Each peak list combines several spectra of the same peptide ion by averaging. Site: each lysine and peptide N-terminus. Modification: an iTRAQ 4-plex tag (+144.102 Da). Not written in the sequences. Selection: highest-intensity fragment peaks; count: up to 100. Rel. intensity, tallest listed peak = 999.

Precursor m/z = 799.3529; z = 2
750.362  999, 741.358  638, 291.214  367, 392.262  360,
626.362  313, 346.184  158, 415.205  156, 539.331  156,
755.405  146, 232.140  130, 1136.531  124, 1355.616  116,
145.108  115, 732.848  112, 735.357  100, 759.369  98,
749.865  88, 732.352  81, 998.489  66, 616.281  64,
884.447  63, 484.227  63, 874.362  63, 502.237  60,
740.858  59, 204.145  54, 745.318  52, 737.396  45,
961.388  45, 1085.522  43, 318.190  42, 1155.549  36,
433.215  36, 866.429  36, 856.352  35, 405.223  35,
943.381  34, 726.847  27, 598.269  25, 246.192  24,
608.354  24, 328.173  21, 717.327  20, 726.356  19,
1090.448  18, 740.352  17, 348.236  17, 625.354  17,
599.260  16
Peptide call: SNS[Phospho]SNEESFTK - low, 60%; or SNSS[Phospho]NEESFTK - very low, 35%
Localization is not certain.
Labelled peaks, taking the likeliest candidate:
291.214: y1 +K
392.262: y2 +T
539.331: y3 +F
626.362: y4 +S
755.405: y5 +E
884.447: y6 +E
998.489: y7 +N
1085.522: y8 +S
232.140: b1 +S
346.184: b2 +N
608.354: y4-H2O
737.396: y5-H2O
866.429: y6-H2O
328.173: b2-H2O
415.205: b3-H3PO4
502.237: b4-H3PO4
616.281: b5-H3PO4
745.318: b6-H3PO4
874.362: b7-H3PO4
961.388: b8-H3PO4
204.145: a1
318.190: a2
750.362: p-H3PO4 2+
145.108: whole tag

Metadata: Sample organism: Plasmodium falciparum. The fragments were produced by HCD.